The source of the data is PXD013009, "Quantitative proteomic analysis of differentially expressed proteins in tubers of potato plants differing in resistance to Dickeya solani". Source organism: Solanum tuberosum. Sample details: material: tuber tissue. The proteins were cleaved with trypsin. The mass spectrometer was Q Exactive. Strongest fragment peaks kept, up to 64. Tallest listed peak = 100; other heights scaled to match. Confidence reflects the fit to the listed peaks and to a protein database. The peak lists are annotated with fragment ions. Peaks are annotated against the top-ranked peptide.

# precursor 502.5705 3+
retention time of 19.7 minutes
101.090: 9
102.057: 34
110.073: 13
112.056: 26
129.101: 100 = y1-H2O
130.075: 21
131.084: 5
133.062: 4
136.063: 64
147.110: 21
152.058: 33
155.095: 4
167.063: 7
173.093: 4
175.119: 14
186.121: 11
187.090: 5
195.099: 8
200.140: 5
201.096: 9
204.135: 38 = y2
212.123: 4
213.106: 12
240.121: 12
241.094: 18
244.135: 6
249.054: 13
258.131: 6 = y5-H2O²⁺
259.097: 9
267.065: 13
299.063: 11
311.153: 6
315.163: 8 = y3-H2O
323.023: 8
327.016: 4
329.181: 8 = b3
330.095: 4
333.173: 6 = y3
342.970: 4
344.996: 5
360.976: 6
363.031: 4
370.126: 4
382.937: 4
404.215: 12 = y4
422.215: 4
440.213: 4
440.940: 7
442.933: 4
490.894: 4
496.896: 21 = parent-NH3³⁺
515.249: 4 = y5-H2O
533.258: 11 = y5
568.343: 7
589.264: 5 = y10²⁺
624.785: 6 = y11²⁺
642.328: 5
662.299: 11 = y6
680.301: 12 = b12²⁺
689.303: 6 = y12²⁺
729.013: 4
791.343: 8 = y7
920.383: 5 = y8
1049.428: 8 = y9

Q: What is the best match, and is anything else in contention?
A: KEAKEEEEEAEGK (very high)

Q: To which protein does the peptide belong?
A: ASR4 (M1A8I4), residues 287 to 299; the same sequence is also encoded elsewhere (other genes: 4).

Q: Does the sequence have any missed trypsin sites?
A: Cleavage was missed after K1 and K4, for a total of 2.

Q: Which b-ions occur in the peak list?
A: b3 and b12.